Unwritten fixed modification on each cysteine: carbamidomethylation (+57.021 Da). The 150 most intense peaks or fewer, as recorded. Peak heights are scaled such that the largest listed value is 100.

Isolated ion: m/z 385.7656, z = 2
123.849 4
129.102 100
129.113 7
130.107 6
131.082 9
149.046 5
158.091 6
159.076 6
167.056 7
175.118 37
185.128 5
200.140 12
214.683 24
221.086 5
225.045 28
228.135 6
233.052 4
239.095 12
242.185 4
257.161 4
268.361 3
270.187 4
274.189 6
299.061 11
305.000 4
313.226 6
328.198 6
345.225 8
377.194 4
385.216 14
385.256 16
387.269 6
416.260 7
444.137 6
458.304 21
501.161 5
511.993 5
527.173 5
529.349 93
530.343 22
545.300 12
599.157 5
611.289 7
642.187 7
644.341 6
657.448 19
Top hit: IKALAVR (0.99)
Chemical formula: C35H67N11O8
Error: -1.0 ppm
Intensity explained: 36%
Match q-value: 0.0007
Protein match: Glyceraldehyde-3-phosphate dehydrogenase (gap, P9WN83)
Position in protein: 78-84
Taxon: Mycobacterium tuberculosis
Fragment ions:
129.113 R immonium
158.091 y_1-NH3
175.118 y_1
242.185 b_2
257.161 y_2-NH3
274.189 y_2
313.226 b_3
328.198 y_3-NH3
345.225 y_3
458.304 y_4
529.349 y_5
657.448 y_6

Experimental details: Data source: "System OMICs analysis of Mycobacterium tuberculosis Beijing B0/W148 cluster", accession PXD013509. The specimen is from Mycobacterium tuberculosis. Cells grown statically in Middlebrook 7H9 with OADC, bead-beating lysis, SDS/DTT, 1D SDS-PAGE, in-gel trypsin digestion (fractionated or total load), C18 cleanup; nano-LC C18 with Q Exactive HF, data-dependent top-25 HCD. Conditions of this sample: material: cells; medium: Middlebrook 7H9 with OADC; extract: whole-cell lysate, in-gel trypsin digest. Digestion of the proteins employed trypsin.